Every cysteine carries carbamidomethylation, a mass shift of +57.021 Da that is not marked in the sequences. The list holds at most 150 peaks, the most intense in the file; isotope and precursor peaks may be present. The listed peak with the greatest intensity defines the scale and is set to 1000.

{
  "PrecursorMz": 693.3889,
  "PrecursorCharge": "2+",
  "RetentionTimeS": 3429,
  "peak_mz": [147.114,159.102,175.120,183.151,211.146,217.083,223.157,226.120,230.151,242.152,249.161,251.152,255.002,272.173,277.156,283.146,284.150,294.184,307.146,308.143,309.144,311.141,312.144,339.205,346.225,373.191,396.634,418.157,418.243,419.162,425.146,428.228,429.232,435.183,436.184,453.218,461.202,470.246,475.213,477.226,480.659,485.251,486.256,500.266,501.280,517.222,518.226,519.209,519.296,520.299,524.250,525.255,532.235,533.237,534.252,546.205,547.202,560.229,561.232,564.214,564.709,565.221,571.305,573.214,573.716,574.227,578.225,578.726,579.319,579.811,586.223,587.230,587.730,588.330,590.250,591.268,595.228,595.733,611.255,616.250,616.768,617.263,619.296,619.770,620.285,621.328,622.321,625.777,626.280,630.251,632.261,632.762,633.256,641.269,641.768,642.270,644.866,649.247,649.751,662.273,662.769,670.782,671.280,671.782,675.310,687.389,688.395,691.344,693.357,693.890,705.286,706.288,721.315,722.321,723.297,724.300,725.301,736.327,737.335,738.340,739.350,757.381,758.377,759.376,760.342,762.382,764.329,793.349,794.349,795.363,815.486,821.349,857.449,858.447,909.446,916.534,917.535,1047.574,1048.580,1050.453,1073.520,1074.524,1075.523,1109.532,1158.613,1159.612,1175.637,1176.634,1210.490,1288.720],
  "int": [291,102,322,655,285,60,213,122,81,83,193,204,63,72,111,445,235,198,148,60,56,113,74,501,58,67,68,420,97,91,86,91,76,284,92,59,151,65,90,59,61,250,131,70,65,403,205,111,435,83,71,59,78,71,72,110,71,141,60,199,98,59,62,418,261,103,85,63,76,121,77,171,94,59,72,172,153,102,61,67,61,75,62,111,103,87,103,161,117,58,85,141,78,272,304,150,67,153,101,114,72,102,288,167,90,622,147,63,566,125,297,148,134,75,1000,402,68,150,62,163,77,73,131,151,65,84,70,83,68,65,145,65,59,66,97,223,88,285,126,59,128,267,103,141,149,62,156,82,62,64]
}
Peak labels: y1 +K = 147.114; y2 +F = 294.184; y4 +PQ = 519.296; y6 +PA = 687.389; y7 +K = 815.486; y8 +T = 916.534; y9 +M = 1047.574; y10 +Q = 1175.637; y11 +L = 1288.720; y11²⁺ = 644.866; b2 +PL = 211.146; b3 +Q = 339.205; b4 +M = 470.246; y2-NH3 = 277.156; y10-NH3 = 1158.613; y10-H2O²⁺ = 579.319; y10-NH3²⁺ = 579.811; b4-NH3 = 453.218; a2 = 183.151; internal LQM = 373.191; y4 M+1 = 520.299; y6 M+1 = 688.395; y8 M+1 = 917.535; y9 M+1 = 1048.580; y10-NH3 M+1 = 1159.612; y10 M+1 = 1176.634
Best candidate: PLQMTKPAPQFK (very high, 99%)
Modified residues: none
Calculated monoisotopic mass: 1384.7537 Da
Intensity explained: 23%
Protein's organism: Bombyx mori
Peptide ends: one end was not made by the enzyme
Residues whose order the peaks leave open: P7-A8, P9-Q10

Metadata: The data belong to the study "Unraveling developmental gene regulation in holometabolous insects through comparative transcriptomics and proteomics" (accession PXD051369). The sample is from Bombyx mori. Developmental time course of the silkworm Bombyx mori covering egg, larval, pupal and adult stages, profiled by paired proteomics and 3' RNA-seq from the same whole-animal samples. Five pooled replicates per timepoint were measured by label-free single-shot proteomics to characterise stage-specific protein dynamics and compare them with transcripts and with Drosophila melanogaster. Experimental condition: material: whole animal; time: egg, freshly laid (white); stage: egg. Protease for the digest: trypsin. Spectra were recorded on Orbitrap Exploris 480 using HCD fragmentation.